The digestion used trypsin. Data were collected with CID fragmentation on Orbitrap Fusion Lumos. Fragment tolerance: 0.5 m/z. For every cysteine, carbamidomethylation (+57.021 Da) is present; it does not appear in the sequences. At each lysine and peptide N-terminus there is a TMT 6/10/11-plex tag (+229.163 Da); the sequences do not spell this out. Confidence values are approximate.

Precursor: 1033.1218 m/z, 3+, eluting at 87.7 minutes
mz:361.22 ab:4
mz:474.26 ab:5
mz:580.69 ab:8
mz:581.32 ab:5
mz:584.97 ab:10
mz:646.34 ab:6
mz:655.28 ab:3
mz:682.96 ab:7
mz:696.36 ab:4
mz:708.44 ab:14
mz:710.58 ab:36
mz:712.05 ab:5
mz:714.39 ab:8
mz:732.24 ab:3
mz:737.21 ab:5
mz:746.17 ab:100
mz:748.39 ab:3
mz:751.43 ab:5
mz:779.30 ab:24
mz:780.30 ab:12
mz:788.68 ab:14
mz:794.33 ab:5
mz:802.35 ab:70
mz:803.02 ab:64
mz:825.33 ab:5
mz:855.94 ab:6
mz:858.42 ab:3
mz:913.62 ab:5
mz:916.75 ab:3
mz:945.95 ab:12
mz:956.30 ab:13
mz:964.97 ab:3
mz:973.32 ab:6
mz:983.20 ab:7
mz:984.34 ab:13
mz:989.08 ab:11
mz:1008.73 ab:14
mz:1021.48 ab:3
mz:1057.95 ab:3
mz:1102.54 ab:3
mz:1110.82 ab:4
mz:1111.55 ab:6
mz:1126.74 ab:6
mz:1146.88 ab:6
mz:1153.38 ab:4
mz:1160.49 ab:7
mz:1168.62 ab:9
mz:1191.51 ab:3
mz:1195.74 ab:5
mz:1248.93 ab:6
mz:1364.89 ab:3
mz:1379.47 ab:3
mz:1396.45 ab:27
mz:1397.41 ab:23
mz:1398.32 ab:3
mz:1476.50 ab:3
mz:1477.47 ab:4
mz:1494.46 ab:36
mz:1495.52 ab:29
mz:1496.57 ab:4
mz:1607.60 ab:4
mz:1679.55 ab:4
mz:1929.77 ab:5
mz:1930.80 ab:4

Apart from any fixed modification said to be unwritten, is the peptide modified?
Yep: phosphorylation on S22.

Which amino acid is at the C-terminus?
That is aspartate (D).

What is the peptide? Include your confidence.
MLPHAPGVQMQAIPEDAVHEDS(+79.97)GDED (confidence 0.99)

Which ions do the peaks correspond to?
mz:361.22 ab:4 b1
mz:474.26 ab:5 b2
mz:580.69 ab:8 b9++
mz:581.32 ab:5 unknown
mz:584.97 ab:10 unknown
mz:646.34 ab:6 b10++
mz:655.28 ab:3 unknown
mz:682.96 ab:7 unknown
mz:696.36 ab:4 unknown
mz:708.44 ab:14 b4
mz:710.58 ab:36 b11++
mz:712.05 ab:5 unknown
mz:714.39 ab:8 unknown
mz:732.24 ab:3 unknown
mz:737.21 ab:5 unknown
mz:746.17 ab:100 b12++
mz:748.39 ab:3 unknown
mz:751.43 ab:5 unknown
mz:779.30 ab:24 b5
mz:780.30 ab:12 b5 isotope
mz:788.68 ab:14 b20-H2O+++ or b20-NH3+++
mz:794.33 ab:5 unknown
mz:802.35 ab:70 b13++
mz:803.02 ab:64 unknown
mz:825.33 ab:5 unknown
mz:855.94 ab:6 unknown
mz:858.42 ab:3 b6-H2O
mz:913.62 ab:5 unknown
mz:916.75 ab:3 unknown
mz:945.95 ab:12 b24+++
mz:956.30 ab:13 b25-H3PO4+++
mz:964.97 ab:3 unknown
mz:973.32 ab:6 unknown
mz:983.20 ab:7 y8
mz:984.34 ab:13 y9-H3PO4
mz:989.08 ab:11 b25+++
mz:1008.73 ab:14 b17++
mz:1021.48 ab:3 unknown
mz:1057.95 ab:3 b18++
mz:1102.54 ab:3 y20-H2O++
mz:1110.82 ab:4 unknown
mz:1111.55 ab:6 unknown
mz:1126.74 ab:6 b19++
mz:1146.88 ab:6 unknown
mz:1153.38 ab:4 y10
mz:1160.49 ab:7 unknown
mz:1168.62 ab:9 unknown
mz:1191.51 ab:3 unknown
mz:1195.74 ab:5 unknown
mz:1248.93 ab:6 unknown
mz:1364.89 ab:3 unknown
mz:1379.47 ab:3 y12-H2O
mz:1396.45 ab:27 y13-H3PO4
mz:1397.41 ab:23 y12
mz:1398.32 ab:3 y12 isotope
mz:1476.50 ab:3 y13-H2O
mz:1477.47 ab:4 unknown
mz:1494.46 ab:36 y13
mz:1495.52 ab:29 y13 isotope
mz:1496.57 ab:4 unknown
mz:1607.60 ab:4 y14
mz:1679.55 ab:4 unknown
mz:1929.77 ab:5 unknown
mz:1930.80 ab:4 unknown

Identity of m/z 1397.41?
At m/z 1397.41 the ion is y12, which denotes the last 12 residues (EDAVHEDSGDED), charge 1+.